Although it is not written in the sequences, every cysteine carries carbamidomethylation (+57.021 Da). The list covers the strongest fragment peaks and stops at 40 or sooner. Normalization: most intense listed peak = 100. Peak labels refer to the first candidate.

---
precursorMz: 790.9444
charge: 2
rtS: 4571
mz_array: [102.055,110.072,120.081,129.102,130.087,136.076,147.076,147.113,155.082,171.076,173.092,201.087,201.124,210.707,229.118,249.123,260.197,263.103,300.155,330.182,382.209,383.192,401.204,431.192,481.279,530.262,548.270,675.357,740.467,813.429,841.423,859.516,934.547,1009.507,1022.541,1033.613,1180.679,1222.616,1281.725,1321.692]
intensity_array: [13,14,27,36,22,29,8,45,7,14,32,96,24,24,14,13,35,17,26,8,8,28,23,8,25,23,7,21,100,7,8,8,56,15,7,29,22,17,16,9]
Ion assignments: 147.113 = y1 +K | 260.197 = y2 +I | 740.467 = y7 | 934.547 = y9 +GH | 1033.613 = y10 +V | 1180.679 = y11 +F | 1281.725 = y12 +T | 201.087 = b2 +AE | 300.155 = b3 +V | 401.204 = b4 +T | 548.270 = b5 +F | 841.423 = b8 +VGH | 1222.616 = b12 | 1321.692 = b13 +V | 129.102 = y1-H2O | 130.087 = y1-NH3 | 383.192 = b4-H2O | 530.262 = b5-H2O | 173.092 = a2 | 813.429 = a8 | 155.082 = internal-PG | 201.124 = internal-VT | 229.118 = internal-EV | 249.123 = internal-TF | 382.209 = internal-PGNL | 481.279 = internal-PGNLV | 102.055 = Imm-E | 110.072 = Imm-H | 120.081 = Imm-F
Call: AEVTFVGHPGNLVIK (near certain, 99%)
Modified residues: none | Elemental formula: C73H117N19O20 | Bonds covered: 9 of 14 | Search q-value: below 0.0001 | Protein: Nidogen-1 (NID1, P14543) | Location: 520-534 | Residues whose order the peaks leave open: A1-E2, G7-H8, P9-L12

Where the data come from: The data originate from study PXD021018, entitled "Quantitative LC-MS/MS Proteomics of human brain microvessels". Species: Homo sapiens. Recorded for this sample: material: brain microvessels; extract: tryptic peptides (FASP). The proteins had been digested by trypsin. Which instrument and fragmentation? Q Exactive HF and HCD.